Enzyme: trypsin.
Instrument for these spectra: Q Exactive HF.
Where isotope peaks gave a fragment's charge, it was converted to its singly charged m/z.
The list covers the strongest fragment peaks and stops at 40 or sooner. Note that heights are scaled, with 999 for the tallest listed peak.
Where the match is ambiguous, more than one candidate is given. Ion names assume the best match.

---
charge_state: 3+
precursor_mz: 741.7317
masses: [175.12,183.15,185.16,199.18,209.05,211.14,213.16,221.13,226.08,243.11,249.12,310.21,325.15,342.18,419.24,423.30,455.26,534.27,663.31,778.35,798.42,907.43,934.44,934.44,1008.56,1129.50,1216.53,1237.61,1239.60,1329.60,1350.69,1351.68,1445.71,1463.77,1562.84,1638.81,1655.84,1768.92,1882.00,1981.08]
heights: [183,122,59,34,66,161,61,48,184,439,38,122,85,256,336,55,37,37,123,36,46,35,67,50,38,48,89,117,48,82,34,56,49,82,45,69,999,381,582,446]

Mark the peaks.
y1+	175.12
int. IP-CO	183.15
int. VI-CO	185.16
int. IP	211.14
int. VI	213.16
b2-NH3+	226.08
b2+	243.11
int. PLV	310.21
b3-NH3+	325.15
b3+	342.18
y3+	419.24
int. VIIP	423.30
b4+	455.26
y4+	534.27
y5+	663.31
y7+	934.44
y9-NH3+	1129.50
y10-NH3+	1216.53
y11-NH3+	1329.60
y12+	1445.71
y14-NH3+	1638.81
y14+	1655.84
y15+	1768.92
y16+	1882.00
y17+	1981.08

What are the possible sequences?
NQVIIPLVLSPDRDEDLMR 0.99

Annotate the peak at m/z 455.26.
The peak at m/z 455.26 comes from b4+, that is, the first 4 residues (NQVI), charge 1+.

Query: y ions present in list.
y1, y3, y4, y5, y7, y12, y14, y15, y16 and y17.